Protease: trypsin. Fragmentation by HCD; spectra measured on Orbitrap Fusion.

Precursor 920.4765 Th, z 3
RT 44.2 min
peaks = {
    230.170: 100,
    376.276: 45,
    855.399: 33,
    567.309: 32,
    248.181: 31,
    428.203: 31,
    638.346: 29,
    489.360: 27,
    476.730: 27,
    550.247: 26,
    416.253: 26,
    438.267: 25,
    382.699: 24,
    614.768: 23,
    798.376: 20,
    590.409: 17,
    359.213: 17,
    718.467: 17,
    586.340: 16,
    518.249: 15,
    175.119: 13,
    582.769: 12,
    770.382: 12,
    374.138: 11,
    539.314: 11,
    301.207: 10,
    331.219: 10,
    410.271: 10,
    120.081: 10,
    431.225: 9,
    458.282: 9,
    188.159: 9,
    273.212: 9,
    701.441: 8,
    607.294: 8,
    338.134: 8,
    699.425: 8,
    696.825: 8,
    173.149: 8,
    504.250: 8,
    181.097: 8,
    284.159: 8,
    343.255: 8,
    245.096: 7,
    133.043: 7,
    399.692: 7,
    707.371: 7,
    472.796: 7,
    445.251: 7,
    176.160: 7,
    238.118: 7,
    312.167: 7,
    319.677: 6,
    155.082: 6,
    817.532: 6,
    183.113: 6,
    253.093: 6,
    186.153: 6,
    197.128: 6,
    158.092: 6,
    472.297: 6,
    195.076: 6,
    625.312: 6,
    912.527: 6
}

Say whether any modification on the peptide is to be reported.
Yes. What should be reported: a TMT 6/10/11-plex tag on the N-terminus, carbamidomethylation on C5, oxidation on M8 and a TMT 6/10/11-plex tag on K21.

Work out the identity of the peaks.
[(230.170, "cleaved tag"), (376.276, "y_1"), (855.399, "b_6"), (567.309, "b_3"), (428.203, "b_6^2"), (638.346, "b_4"), (489.360, "y_2"), (476.730, "b_7^2"), (550.247, "b_8^2"), (438.267, "b_2"), (614.768, "b_9^2"), (798.376, "b_5"), (590.409, "y_3"), (718.467, "y_4"), (770.382, "a_5"), (374.138, "PM(+15.99)E internal"), (539.314, "a_3"), (301.207, "b_1"), (410.271, "a_2"), (273.212, "a_1"), (701.441, "y_4-NH3"), (284.159, "b_3^2"), (245.096, "PM(+15.99) internal"), (133.043, "imm(C(cam))"), (399.692, "b_5^2"), (319.677, "b_4^2"), (155.082, "GP internal"), (817.532, "y_5")]

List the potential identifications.
(+229.16)-AHEAC(+57.02)GPM(+15.99)EIDSALNTVQTLK(+229.16) 99%

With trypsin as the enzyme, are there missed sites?
None were missed.